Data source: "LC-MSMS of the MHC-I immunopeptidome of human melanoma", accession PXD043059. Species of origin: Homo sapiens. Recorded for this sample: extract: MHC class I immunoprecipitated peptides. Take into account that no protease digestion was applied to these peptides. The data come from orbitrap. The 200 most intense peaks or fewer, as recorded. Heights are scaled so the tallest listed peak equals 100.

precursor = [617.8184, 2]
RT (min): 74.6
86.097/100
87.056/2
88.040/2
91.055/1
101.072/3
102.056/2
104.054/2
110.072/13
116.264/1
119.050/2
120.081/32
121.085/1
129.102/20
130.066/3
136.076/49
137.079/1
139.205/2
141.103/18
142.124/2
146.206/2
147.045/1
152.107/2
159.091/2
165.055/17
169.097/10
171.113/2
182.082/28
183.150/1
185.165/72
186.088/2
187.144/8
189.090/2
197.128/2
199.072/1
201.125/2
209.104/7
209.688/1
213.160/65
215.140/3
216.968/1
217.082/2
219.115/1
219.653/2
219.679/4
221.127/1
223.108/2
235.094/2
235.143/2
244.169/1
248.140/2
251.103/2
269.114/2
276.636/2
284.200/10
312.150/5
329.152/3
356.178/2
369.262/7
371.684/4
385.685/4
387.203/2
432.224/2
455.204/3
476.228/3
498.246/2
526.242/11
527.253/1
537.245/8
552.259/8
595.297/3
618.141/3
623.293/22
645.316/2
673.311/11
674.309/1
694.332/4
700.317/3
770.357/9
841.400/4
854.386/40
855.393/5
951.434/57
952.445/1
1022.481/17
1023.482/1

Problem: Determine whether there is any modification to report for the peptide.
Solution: No.

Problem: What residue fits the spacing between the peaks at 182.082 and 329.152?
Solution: Gap: 147.070 | Match: phenylalanine (F) | Residue mass: 147.068

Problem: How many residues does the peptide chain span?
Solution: Length: 11 residues.

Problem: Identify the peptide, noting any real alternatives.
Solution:
1) IVAPPGYHAFY (99%)

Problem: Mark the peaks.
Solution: 86.097 = L/I immonium, 110.072 = H immonium, 120.081 = F immonium, 121.085 = F immonium M+1, 136.076 = Y immonium, 137.079 = Y immonium M+1, 141.103 = internal-AP-CO, 169.097 = internal-AP, 171.113 = internal-VA, 182.082 = y1, 185.165 = a2, 209.104 = internal-HA, 213.160 = b2, 219.115 = internal-AF, 284.200 = b3, 329.152 = y2, 455.204 = internal-PGYH, 476.228 = y8++, 526.242 = internal-PGYHA, 537.245 = y4, 552.259 = internal-PPGYH, 623.293 = internal-PPGYHA, 673.311 = internal-PGYHAF, 674.309 = internal-PGYHAF M+1, 700.317 = y5, 854.386 = y7, 855.393 = y7 M+1, 951.434 = y8, 952.445 = y8 M+1, 1022.481 = y9, 1023.482 = y9 M+1

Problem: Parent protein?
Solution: Bone morphogenetic protein 2 (BMP2, P12643), residues 314 to 324.